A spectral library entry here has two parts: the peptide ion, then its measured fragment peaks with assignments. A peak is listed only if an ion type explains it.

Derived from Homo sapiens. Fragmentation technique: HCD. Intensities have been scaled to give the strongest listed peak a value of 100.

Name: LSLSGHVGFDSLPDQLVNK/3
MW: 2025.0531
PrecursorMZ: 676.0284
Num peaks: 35
110.073 8 imm(H)
120.082 7 imm(F)
129.103 11 y1-H2O
147.114 7 y1
173.129 16 a2
183.114 3 b2-H2O
201.125 18 b2
213.088 8 internal-PD
214.120 6 internal-VN
244.094 6 internal-DQ
261.157 19 y2
282.121 3 internal-SGH
341.148 28 internal-PDQ
360.227 12 y3
407.230 56 y7(2+)
454.233 23 internal-LPDQ
473.310 7 y4
541.776 7 b11-H2O(2+)
553.302 19 internal-PDQLV
567.327 5 a6
584.334 8 y5-NH3
595.321 9 b6
601.376 12 y5
666.399 6 a7
667.342 7 internal-PDQLVN
694.394 10 b7
716.397 15 y6
813.451 100 y7
913.480 6 y17(2+)
1013.522 14 b10
1082.532 30 b11-H2O
1100.540 26 b11
1195.624 3 b12-H2O
1213.632 7 b12
1332.695 6 y12
Confidence: 99%